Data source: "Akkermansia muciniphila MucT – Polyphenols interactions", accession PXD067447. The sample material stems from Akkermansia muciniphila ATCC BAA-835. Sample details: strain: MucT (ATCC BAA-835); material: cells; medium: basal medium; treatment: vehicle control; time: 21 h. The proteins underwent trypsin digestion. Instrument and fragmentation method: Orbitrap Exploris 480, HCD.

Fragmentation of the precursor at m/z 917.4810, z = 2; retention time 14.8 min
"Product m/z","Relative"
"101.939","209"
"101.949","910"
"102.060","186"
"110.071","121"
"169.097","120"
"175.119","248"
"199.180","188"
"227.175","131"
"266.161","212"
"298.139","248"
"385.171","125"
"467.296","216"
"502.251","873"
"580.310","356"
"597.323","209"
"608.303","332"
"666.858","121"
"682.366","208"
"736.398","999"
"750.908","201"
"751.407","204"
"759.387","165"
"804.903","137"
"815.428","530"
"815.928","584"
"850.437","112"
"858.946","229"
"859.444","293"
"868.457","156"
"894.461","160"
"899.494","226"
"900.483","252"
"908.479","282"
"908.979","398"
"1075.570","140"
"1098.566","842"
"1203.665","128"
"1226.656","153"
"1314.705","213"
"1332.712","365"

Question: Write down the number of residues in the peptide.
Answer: 16 residues in total.

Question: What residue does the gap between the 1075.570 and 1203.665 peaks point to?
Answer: Observed 128.095, residue mass 128.095, matched to lysine (K).

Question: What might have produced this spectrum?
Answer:
  LIEDHKPLEKEPAESV (0.99)

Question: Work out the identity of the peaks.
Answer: [(110.07, "imm H"), (169.10, "int. PA"), (199.18, "a2"), (227.18, "b2"), (266.16, "int. HK"), (298.14, "int. EPA"), (385.17, "int. PAES"), (502.25, "y5"), (580.31, "a5"), (597.32, "int. PLEKE"), (608.30, "b5"), (666.86, "b11^2"), (682.37, "y12^2"), (736.40, "b6"), (750.91, "b13^2"), (751.41, "b13^2+i"), (759.39, "y7"), (815.43, "b14^2"), (815.93, "b14^2+i"), (850.44, "b15-NH3^2"), (858.95, "b15^2"), (859.44, "b15^2+i"), (908.48, "prec-H2O^2"), (908.98, "prec-NH3^2"), (1075.57, "b9"), (1098.57, "y10"), (1203.67, "b10"), (1226.66, "y11"), (1314.71, "b11-H2O"), (1332.71, "b11")]

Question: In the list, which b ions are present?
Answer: b2, b5, b6, b9, b10, b11, b13, b14 and b15.

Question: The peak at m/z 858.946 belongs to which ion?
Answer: That's b15^2 at m/z 858.946, in other words the first 15 residues (LIEDHKPLEKEPAES), charge 2+.